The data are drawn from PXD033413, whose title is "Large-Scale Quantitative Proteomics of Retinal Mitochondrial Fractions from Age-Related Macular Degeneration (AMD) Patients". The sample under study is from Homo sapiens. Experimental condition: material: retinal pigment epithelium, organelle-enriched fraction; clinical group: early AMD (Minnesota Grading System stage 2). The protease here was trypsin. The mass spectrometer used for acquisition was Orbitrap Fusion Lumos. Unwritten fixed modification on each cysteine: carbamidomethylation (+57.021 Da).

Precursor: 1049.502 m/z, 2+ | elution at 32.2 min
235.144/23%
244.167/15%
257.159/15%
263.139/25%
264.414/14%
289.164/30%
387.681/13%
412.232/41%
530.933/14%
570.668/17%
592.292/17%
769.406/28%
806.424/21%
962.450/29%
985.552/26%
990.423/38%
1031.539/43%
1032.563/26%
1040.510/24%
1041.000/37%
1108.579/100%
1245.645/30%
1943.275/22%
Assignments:
- y3+ +HQK, 412.232
- y7+, 769.406
- y10+ +PLE, 1108.579
- y11+ +H, 1245.645
- b2+ +YV, 263.139
- b5+ +ISE, 592.292
- b8+ +TCH, 990.423
- y2-H2O+, 257.159
- a2+, 235.144
- a8+, 962.450
- p-H2O++, 1040.510
- p-NH3++, 1041.000
Possible peptides:
- YVISETCHPLEGNSVHQK | 90%
Molecular formula: C90H140N26O30S | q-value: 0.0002 | Source protein: Isoform 3 of Microtubule-associated protein 4 (MAP4, P27816-3) | Species: Homo sapiens | Precursor neutral mass: 2096.989 Da | Residues whose order the peaks leave open: Y1-V2, I3-E5, T6-C7, P9-E11, G12-V15, H16-K18